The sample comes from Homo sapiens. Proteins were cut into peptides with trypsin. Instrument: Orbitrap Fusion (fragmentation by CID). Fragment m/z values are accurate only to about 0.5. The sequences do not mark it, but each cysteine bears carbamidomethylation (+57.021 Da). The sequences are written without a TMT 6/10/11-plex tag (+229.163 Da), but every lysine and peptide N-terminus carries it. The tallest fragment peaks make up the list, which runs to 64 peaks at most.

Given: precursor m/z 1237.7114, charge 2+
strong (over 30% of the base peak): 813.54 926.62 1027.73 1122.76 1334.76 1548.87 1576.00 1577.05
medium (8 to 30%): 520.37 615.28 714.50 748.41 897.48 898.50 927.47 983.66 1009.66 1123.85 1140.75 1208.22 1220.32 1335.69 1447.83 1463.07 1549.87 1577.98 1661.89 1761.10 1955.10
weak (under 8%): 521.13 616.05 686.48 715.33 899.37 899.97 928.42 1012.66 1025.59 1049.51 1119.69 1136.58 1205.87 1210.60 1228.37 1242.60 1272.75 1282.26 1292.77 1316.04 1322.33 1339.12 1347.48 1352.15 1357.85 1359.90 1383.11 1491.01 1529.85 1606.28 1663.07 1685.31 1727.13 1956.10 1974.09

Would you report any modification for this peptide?
Nope.

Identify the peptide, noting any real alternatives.
ITGNVVITLPTSTAELDGSK - 0.99

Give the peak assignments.
1334.76: y11 | 813.54: b6 | 926.62: b7 | 1122.76: b9-H2O | 1027.73: b8 | 1548.87: y13 | 1140.75: b9 | 520.37: y3 | 1955.10: b17 | 714.50: b5 | 1447.83: y12 | 1335.69: y11 isotope | 1661.89: y14 | 1009.66: b8-H2O | 1123.85: b9-H2O isotope | 615.28: b4 | 1761.10: y15 | 1549.87: y13 isotope | 748.41: y5 | 927.47: b7 isotope | 1727.13: b15 | 1049.51: y8 | 1663.07: y14 isotope | 1119.69: y9-NH3 | 686.48: a5 | 1136.58: y9 | 715.33: b5 isotope | 1974.09: y17